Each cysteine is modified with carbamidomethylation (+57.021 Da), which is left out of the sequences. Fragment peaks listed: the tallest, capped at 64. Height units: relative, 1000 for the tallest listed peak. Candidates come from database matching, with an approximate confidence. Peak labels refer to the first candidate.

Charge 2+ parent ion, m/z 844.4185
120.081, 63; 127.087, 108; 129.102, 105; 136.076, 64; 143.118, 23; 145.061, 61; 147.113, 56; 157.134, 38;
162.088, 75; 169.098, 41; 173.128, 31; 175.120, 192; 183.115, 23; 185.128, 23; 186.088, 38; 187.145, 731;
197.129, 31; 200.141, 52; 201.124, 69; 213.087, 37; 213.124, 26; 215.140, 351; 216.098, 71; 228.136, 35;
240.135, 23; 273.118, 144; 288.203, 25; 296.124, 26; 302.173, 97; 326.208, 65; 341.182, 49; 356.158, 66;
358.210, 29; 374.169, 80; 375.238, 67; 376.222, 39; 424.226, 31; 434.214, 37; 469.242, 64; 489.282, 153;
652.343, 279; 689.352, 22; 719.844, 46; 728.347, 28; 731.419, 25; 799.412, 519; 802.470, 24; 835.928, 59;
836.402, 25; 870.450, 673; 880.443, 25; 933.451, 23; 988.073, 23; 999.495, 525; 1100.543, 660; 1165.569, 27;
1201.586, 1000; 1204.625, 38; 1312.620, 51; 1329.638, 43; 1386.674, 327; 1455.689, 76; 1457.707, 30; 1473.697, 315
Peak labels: y1+ +R = 175.120, y2+ +L = 288.203, y3+ +S = 375.238, y4+ +N = 489.282, y5+ +Y = 652.343, y6+ +F = 799.412, y7+ +A = 870.450, y8+ +E = 999.495, y9+ +T = 1100.543, y10+ +T = 1201.586, y11+ +Q = 1329.638, y12+ +G = 1386.674, y13+ +S = 1473.697, b2+ +TL = 215.140, b3+ +S = 302.173, b7+ = 689.352, y3-NH3+ = 358.210, y11-NH3+ = 1312.620, y13-H2O+ = 1455.689, y13-H2O++ = 728.347, b2-H2O+ = 197.129, b4-H2O+ = 341.182, b5-H2O+ = 469.242, a2+ = 187.145, SG internal = 145.061, LS-CO internal = 173.128, LS-H2O internal = 183.115, GQ internal = 186.088, LS internal = 201.124, SGQ internal = 273.118, SGQT internal = 374.169, immonium F = 120.081, immonium Y = 136.076
Proposed peptide: TLSGQTTEAFYNSLR
Chance of being right: 99%
Mods: none | Molecular formula: C73H114N20O26 | Explained intensity: 84% | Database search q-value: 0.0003 | Neutral mass: 1686.822 Da | Order taken from the database: T1-L2

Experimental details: Taxonomy: Enterobacter cloacae. The sample: strain: ATCC 23355; material: cell lysate; extract: streptavidin enrichment of click-labelled proteins. Protein cleavage by trypsin. MS used: Q Exactive Plus. Fragments with a clear isotope pattern were recalculated as singly charged ions.